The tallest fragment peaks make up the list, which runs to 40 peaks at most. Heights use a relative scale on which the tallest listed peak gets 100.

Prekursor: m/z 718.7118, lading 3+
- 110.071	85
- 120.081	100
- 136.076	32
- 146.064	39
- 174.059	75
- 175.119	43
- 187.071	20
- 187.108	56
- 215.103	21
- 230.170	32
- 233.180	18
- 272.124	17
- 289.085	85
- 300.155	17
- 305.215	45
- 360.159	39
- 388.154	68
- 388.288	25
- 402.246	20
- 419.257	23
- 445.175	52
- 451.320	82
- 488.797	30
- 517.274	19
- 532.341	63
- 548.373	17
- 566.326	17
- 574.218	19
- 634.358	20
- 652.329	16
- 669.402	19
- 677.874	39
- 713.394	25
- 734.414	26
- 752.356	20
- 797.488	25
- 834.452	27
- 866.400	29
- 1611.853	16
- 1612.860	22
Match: (+42.01)-MDVGELLSYQPNRGTK(+304.21), 99%
Modified residues: acetylation on the N-terminus and a TMTpro tag on K16
Calculated mass: 2153.1111 Da
Error: +1.1 ppm
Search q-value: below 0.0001
Taxon: Homo sapiens
Residues whose order the peaks leave open: Y9-Q10, P11-T15
Fragment ions: 136.076 [immonium Y], 146.064 [a1], 174.059 [b1], 187.071 [int(GE)], 187.108 [int(DV-CO)], 215.103 [int(DV)], 272.124 [int(DVG)], 289.085 [b2], 300.155 [int(GEL)], 305.215 [intact tag], 360.159 [a3], 388.154 [b3], 445.175 [b4], 451.320 [y1], 488.797 [y6++], 574.218 [b5], 634.358 [y8++], 677.874 [y9++], 734.414 [y10++]

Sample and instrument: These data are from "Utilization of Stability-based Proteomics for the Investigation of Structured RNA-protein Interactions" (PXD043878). The sample comes from Homo sapiens. Sample conditions: strain: LNCaP; material: nuclear lysate. Digest: trypsin. The spectra come from Orbitrap Exploris 480, and fragmentation was by HCD.